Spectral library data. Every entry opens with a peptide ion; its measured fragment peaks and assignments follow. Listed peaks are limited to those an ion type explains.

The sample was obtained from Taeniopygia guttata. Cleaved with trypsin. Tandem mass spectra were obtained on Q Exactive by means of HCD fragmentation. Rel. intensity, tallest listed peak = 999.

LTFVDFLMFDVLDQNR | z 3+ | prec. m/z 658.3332
158.092,39 <y1-NH3>;
175.119,172 <y1>;
185.165,69 <int. VL-CO>;
187.107,156 <int. VD-CO>;
187.144,186 <a2>;
197.128,81 <b2-H2O>;
213.159,33 <int. VL>;
215.102,46 <int. VD>;
215.138,142 <b2>;
216.098,21 <int. DQ-CO>;
217.135,39 <int. LM-CO>;
219.149,102 <int. FV-CO>;
221.128,37 <int. TF-CO>;
233.165,31 <int. FL-CO>;
235.107,126 <int. DF-CO>;
244.093,26 <int. DQ>;
245.131,30 <int. LM>;
247.144,36 <int. FV>;
249.122,42 <int. TF>;
251.120,76 <int. MF-CO>;
261.160,74 <int. FL>;
263.102,406 <int. DF>;
272.135,86 <y2-NH3>;
279.116,27 <int. MF>;
289.162,95 <y2>;
344.196,153 <b3-H2O>;
348.191,38 <int. TFV>;
362.214,35 <b3>;
376.186,158 <int. DFL>;
392.199,19 <int. FLM>;
394.142,155 <int. MFD>;
400.192,80 <y3-NH3>;
417.220,622 <y3>;
463.216,28 <int. TFVD>;
475.259,28 <int. VDFL>;
493.210,24 <int. MFDV>;
507.226,76 <int. DFLM>;
509.242,34 <int. FVDF>;
515.221,111 <y4-NH3>;
532.247,821 <y4>;
558.290,86 <b5-H2O>;
576.304,38 <b5>;
628.307,28 <y5-NH3>;
645.330,999 <y5>;
705.358,114 <b6-H2O>;
723.368,120 <b6>;
744.399,396 <y6>;
818.441,79 <b7-H2O>;
836.452,133 <b7>;
842.411,24 <y7-NH3>;
859.427,526 <y7>;
949.483,40 <b8-H2O>;
967.501,37 <b8>;
1006.499,366 <y8>;
1137.547,153 <y9>
Est. probability: 0.99

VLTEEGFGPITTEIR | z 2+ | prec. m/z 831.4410
120.081,798 <F immonium>;
159.077,49 <int. EG-CO>;
175.119,480 <y1>;
177.102,217 <int. GF-CO>;
185.165,708 <a2>;
187.072,50 <int. EG>;
197.128,151 <int. LT-H2O>;
203.102,185 <int. TT>;
205.097,200 <int. GF>;
213.087,128 <int. TE-H2O>;
213.160,634 <b2>;
215.139,130 <int. LT>;
231.096,380 <int. TE>;
259.092,122 <int. EE>;
262.118,326 <int. GFG>;
288.203,244 <y2>;
296.197,158 <b3-H2O>;
314.207,150 <b3>;
342.129,53 <int. TEE-H2O>;
360.141,235 <int. TEE>;
417.246,114 <y3>;
425.241,100 <b4-H2O>;
443.252,54 <b4>;
518.294,101 <y4>;
554.284,43 <b5-H2O>;
611.306,42 <b6-H2O>;
619.341,224 <y5>;
629.320,43 <b6>;
829.479,473 <y7>;
886.499,999 <y8>;
1033.573,322 <y9>;
1090.588,902 <y10>;
1219.633,389 <y11>;
1449.723,225 <y13>
Est. probability: 0.99

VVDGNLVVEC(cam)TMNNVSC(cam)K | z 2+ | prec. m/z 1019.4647
147.113,116 <y1>;
171.149,113 <a2>;
199.144,81 <b2>;
228.135,135 <int. NL>;
272.123,78 <int. VDG>;
287.098,319 <int. DGN>;
307.147,118 <y2>;
384.225,68 <int. GNLV>;
386.167,84 <int. VDGN>;
394.175,365 <y3>;
400.181,255 <int. DGNL>;
468.212,154 <b5-NH3>;
581.291,374 <b6-NH3>;
598.320,538 <b6>;
680.361,128 <b7-NH3>;
852.357,82 <y7>;
1113.446,263 <y9>;
1224.495,76 <y10-H2O>;
1242.486,614 <y10>;
1341.562,999 <y11>;
1440.620,531 <y12>;
1553.724,100 <y13>
Est. probability: 0.90

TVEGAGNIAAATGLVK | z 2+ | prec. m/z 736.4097
102.055,40 <E immonium>;
129.066,72 <int. GA>;
129.102,145 <y1-H2O>;
130.087,88 <y1-NH3>;
147.113,152 <y1>;
159.076,11 <int. TG>;
171.112,20 <int. GL>;
173.129,999 <a2>;
183.113,30 <b2-H2O>;
186.088,11 <int. GAG>;
187.071,38 <int. EG>;
201.123,436 <b2>;
212.103,41 <int. ATG-H2O>;
214.119,29 <int. AAA>;
229.118,34 <int. VE>;
230.114,18 <int. ATG>;
240.099,32 <int. EGA-H2O>;
243.108,25 <int. AGN>;
246.182,63 <y2>;
258.109,27 <int. EGA>;
272.161,19 <int. TGL>;
286.141,22 <int. VEG>;
312.155,27 <b3-H2O>;
330.167,57 <b3>;
359.266,11 <y3>;
369.177,23 <b4-H2O>;
387.188,30 <b4>;
416.286,55 <y4>;
430.230,21 <a5>;
440.211,34 <b5-H2O>;
458.222,18 <b5>;
497.235,43 <b6-H2O>;
517.335,110 <y5>;
588.370,123 <y6>;
612.265,28 <b7-NH3>;
659.408,188 <y7>;
730.446,426 <y8>;
742.374,21 <b8>;
843.529,115 <y9>;
957.575,74 <y10>;
1014.593,204 <y11>;
1085.626,64 <y12>;
1142.653,205 <y13>;
1271.697,186 <y14>
Est. probability: 0.99

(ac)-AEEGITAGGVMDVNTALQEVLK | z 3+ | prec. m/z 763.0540
157.133,44 <int. AL-CO>;
171.113,173 <int. GI>;
173.092,73 <int. TA>;
185.126,42 <int. AL>;
185.165,123 <int. VL-CO>;
186.087,49 <int. AGG>;
186.124,84 <int. VN-CO>;
197.129,75 <int. IT-H2O>;
201.123,317 <int. EV-CO>;
213.159,70 <int. VL>;
214.118,274 <int. VN>;
215.139,141 <int. IT>;
216.097,59 <int. NT>;
229.118,193 <int. EV>;
241.081,135 <int. EE-H2O>;
242.151,235 <int. LQ>;
243.097,461 <b2>;
247.074,63 <int. MD>;
254.149,129 <int. GIT-H2O>;
259.092,311 <int. EE>;
260.196,136 <y2>;
269.123,44 <int. NTA-H2O>;
272.159,62 <int. GIT>;
285.157,115 <int. AGGV>;
287.134,154 <int. NTA>;
298.103,128 <int. EEG-H2O>;
313.186,64 <int. ALQ>;
316.113,300 <int. EEG>;
344.145,73 <a3>;
359.266,43 <y3>;
371.190,45 <int. LQE>;
372.140,473 <b3>;
386.200,117 <int. VNTA>;
400.218,46 <int. NTAL>;
429.161,999 <b4>;
488.310,135 <y4>;
542.249,167 <b5>;
598.344,45 <y5-H2O>;
616.360,140 <y5>;
625.284,180 <b6-H2O>;
643.292,61 <b6>;
696.317,164 <b7-H2O>;
714.328,55 <b7>;
729.457,236 <y6>;
753.344,48 <b8-H2O>;
800.489,255 <y7>;
901.526,217 <y8>;
997.572,50 <y9-H2O>;
998.557,81 <y9-NH3>;
1015.573,402 <y9>;
1114.633,142 <y10>;
1229.667,216 <y11>;
1343.672,56 <y12-NH3>;
1360.713,222 <y12>
Est. probability: 0.99